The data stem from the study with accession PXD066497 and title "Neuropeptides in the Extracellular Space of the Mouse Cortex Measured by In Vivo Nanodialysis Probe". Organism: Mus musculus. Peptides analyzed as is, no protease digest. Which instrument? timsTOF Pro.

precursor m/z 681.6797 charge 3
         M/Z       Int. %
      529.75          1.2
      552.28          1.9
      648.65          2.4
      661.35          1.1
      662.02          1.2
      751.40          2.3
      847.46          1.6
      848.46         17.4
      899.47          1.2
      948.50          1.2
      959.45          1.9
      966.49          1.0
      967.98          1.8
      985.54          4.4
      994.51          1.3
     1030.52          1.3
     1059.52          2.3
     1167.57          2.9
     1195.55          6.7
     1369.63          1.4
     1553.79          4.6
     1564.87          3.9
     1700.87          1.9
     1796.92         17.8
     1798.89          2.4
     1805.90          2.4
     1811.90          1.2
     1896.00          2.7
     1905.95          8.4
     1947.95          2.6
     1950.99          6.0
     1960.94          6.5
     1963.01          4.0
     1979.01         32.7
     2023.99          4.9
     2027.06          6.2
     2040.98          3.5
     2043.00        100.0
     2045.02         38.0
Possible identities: {"M[Oxidation]VCEVRPQVHPNYRVTV": "very high, 99%"}
Chemical formula: C88H143N27O25S2
Monoisotopic mass: 2042.0190 Da
Cleavages seen: 8 of 16
Measured neutral mass: 2042.017 Da
Interpreted peaks: b9^2+ 529.75; y6 751.40; y14^2+ 847.46; y7 848.46; y16^2+ 948.50; b8 959.45; y8 985.54; b9-CH4SO 994.51; a10 1167.57; b10 1195.55; y13 1564.87; y15 1796.92; y16 1896.00